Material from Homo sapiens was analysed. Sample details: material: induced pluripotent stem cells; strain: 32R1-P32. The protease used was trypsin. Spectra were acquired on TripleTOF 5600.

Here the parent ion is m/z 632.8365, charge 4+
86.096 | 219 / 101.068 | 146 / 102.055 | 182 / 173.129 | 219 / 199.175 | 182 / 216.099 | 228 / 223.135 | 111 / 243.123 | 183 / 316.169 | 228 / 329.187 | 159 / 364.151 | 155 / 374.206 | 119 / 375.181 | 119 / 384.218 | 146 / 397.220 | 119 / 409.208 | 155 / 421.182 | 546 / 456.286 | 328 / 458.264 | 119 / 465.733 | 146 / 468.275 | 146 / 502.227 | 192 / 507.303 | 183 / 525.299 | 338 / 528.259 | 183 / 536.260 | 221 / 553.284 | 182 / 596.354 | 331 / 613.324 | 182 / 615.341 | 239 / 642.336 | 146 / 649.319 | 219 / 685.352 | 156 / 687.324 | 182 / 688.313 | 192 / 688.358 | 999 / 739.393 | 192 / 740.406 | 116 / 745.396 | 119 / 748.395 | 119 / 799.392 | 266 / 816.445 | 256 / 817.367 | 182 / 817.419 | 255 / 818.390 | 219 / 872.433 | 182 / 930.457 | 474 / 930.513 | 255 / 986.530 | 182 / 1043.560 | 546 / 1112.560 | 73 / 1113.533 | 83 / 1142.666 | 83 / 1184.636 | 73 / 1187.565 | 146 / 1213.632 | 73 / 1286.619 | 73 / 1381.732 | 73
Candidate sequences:
1) SLQTLAMAVASQNAVLLEGPIGC(cam)GK | 0.90
Elemental formula: C108H186N30O35S2
Monoisotopic mass: 2527.3138 Da
Mass error: +1.2 ppm
Bond coverage: 8 of 24
Organism: Homo sapiens
Neutral mass: 2527.317 Da
Residues the ladder does not order: S1-Q3, T4-M7, A8-A10, S11-V15, L17-E18, P20-I21, G22-K25
Peak labels:
y4: 421.182
y6++: 316.169
y7: 688.358
y9: 930.457
y9++: 465.733
y10: 1043.560
b3: 329.187
b7: 745.396
b10: 986.530
b5-H2O: 525.299
b8-NH3: 799.392
a2: 173.129
int. LQTL: 456.286
immonium L/I: 86.096
immonium E: 102.055